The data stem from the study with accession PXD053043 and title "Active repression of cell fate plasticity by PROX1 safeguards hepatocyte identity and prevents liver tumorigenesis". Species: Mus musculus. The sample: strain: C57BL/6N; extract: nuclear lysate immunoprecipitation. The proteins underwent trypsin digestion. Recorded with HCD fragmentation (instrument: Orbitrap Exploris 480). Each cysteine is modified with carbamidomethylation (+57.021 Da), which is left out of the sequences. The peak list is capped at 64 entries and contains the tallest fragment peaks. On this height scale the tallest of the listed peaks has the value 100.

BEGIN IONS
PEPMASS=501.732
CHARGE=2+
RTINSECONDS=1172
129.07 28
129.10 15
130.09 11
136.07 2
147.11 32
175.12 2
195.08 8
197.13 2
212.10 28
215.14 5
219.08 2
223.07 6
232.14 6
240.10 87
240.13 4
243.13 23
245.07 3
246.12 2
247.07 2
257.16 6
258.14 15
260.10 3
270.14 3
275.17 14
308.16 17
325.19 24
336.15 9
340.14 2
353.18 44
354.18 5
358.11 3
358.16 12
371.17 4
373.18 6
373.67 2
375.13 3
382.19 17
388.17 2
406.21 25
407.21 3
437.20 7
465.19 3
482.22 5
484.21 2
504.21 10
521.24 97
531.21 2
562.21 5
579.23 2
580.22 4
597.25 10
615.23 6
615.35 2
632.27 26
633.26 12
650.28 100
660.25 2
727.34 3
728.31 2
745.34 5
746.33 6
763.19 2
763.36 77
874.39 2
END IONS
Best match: [Gln->pyro-Glu]-QQLEDMQK, 0.99
Modified residues: cyclisation to pyroglutamate on the N-terminus
Theoretical neutral mass: 1001.4488 Da
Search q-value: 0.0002
Measured neutral mass: 1001.449 Da
Residues the ladder does not order: Q1-Q2
Ions assigned: 129.10 [y1-H2O]; 130.09 [y1-NH3]; 147.11 [y1]; 212.10 [a2]; 215.14 [int(LE-CO)]; 223.07 [b2-NH3]; 240.10 [b2]; 243.13 [int(LE)]; 245.07 [int(ED)]; 247.07 [int(DM)]; 257.16 [y2-H2O]; 258.14 [y2-NH3]; 260.10 [int(MQ)]; 275.17 [y2]; 325.19 [a3]; 336.15 [b3-NH3]; 353.18 [b3]; 373.18 [y6-H2O++]; 373.67 [y6-NH3++]; 382.19 [y6++]; 406.21 [y3]; 465.19 [b4-NH3]; 482.22 [b4]; 504.21 [y4-NH3]; 521.24 [y4]; 579.23 [b5-H2O]; 597.25 [b5]; 632.27 [y5-H2O]; 633.26 [y5-NH3]; 650.28 [y5]; 746.33 [y6-NH3]; 763.36 [y6]; 874.39 [y7-NH3]